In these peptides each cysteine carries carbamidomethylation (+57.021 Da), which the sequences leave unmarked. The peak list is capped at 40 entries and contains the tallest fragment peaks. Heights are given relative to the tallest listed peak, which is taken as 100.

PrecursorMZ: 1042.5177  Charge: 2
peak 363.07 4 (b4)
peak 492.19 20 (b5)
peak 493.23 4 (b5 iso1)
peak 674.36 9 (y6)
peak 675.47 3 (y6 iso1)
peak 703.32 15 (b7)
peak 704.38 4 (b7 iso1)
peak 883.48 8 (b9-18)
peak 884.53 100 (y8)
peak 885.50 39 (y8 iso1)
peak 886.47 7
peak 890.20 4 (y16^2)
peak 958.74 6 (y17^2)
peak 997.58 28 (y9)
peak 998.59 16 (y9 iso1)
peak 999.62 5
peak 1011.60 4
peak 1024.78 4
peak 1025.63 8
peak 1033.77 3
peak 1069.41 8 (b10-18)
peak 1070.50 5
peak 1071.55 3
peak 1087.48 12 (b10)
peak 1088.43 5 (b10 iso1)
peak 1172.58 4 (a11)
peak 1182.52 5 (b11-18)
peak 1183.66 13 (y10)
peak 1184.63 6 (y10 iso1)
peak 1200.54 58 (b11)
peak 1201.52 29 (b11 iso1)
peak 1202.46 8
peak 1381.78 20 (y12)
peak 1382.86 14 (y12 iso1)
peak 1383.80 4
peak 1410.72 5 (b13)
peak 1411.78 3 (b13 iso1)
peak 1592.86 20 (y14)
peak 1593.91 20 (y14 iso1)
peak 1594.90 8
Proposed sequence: [Gln->pyro-Glu]-QGHGEPNPTWIPIGNQVTR
Reliability: 99%
Molecular formula: C92H138N28O28 | Precursor mass error: -1.3 ppm | Share of listed intensity explained: 89% | Bond coverage: 9 of 18 | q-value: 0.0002 | Organism: Mycobacterium tuberculosis

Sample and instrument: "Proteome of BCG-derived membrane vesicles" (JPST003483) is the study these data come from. In terms of species, the sample is from Mycobacterium tuberculosis variant bovis BCG. The sample: strain: BCG; material: membrane vesicles; extract: SDS-PAGE in-gel tryptic digest. Protease for the digest: trypsin. What were the spectra measured on? LTQ Orbitrap Velos Pro. Fragment masses are of low resolution, good to about 0.5 m/z.